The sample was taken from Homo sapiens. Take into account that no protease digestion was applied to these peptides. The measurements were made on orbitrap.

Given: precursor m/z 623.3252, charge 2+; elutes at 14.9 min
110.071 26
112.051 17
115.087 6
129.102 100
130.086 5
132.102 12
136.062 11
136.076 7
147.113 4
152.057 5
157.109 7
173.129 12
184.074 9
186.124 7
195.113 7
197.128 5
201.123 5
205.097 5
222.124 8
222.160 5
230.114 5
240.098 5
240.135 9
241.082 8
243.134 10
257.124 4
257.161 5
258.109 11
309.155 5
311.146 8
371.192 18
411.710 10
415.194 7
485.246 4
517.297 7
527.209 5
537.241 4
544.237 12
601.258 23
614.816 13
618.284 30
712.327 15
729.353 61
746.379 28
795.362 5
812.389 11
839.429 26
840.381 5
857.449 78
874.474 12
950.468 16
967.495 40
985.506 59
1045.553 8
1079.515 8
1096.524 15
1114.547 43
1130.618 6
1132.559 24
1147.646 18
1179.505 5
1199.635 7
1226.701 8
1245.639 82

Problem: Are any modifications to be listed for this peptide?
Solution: None.

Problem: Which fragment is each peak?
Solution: 132.102 y1+ +L | 517.297 y4+ +KQE | 415.194 b3+ +REE | 544.237 b4+ +E | 601.258 b5+ +G | 729.353 b6+ +K | 857.449 b7+ +K | 985.506 b8+ +Q | 1114.547 b9+ +E | 243.134 y2-H2O+ | 371.192 y3-H2O+ | 527.209 b4-NH3+ | 712.327 b6-NH3+ | 967.495 b8-H2O+ | 614.816 prec-NH3++ | 1245.639 prec+ | 186.124 internal-GK | 230.114 internal-QE-CO | 240.098 internal-QE-H2O | 257.161 internal-KQ | 258.109 internal-QE

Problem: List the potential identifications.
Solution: REEEGKKQEL (99%)

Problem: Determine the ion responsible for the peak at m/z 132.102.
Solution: The peak at m/z 132.102 belongs to y1+, i.e. the last residue (L), charge 1+.

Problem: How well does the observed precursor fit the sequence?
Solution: Error in ppm: -0.2 (calculated m/z 623.3253).

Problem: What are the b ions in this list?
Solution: b3, b4, b5, b6, b7, b8 and b9.